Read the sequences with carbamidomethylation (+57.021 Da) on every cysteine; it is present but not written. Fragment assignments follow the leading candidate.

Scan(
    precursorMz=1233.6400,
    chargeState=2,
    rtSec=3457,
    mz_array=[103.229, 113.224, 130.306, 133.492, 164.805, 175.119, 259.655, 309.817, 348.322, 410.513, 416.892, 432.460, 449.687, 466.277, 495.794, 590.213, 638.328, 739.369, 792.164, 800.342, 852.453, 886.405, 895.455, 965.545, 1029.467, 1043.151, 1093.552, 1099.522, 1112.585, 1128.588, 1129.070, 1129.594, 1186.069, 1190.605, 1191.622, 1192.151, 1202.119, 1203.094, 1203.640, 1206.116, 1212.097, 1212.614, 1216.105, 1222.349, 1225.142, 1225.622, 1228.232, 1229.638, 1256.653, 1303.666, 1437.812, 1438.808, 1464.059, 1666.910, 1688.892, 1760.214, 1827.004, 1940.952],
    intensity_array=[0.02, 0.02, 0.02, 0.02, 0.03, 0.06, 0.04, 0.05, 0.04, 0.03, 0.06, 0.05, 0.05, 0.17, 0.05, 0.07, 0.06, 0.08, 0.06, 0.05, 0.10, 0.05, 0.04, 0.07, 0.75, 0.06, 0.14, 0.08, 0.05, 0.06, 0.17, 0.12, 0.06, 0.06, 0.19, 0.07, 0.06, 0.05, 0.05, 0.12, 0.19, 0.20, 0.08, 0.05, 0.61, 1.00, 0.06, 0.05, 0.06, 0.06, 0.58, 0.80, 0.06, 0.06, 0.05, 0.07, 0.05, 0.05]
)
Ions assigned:
175.119 → y1 +R
466.277 → y3 +KY
638.328 → y5 +GD
739.369 → y6 +T
852.453 → y7 +L
965.545 → y8 +L
1128.588 → y9 +Y
1437.812 → y12 +PVL
1029.467 → b10
1225.142 → p-NH3(2+)
1438.808 → y12 13C
Suggested sequence: PLASANSCLDPVLYLLTGDKYR - probable, 90%
PTMs: only the fixed ones; Theoretical neutral mass: 2465.2624 Da; Precursor error: +1.2 ppm; Explained intensity: 44%; Backbone bonds with an ion: 8 of 21; Residues whose order the peaks leave open: P1-D10, P11-L13, G18-D19, K20-Y21

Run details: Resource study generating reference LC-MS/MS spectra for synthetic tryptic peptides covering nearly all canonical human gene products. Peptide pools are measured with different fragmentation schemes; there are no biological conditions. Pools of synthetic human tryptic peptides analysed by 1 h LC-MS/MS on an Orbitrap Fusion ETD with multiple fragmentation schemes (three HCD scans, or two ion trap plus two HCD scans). Recorded for this sample: run type: standard. The method of fragmentation was HCD. The sample consists of synthetic peptides.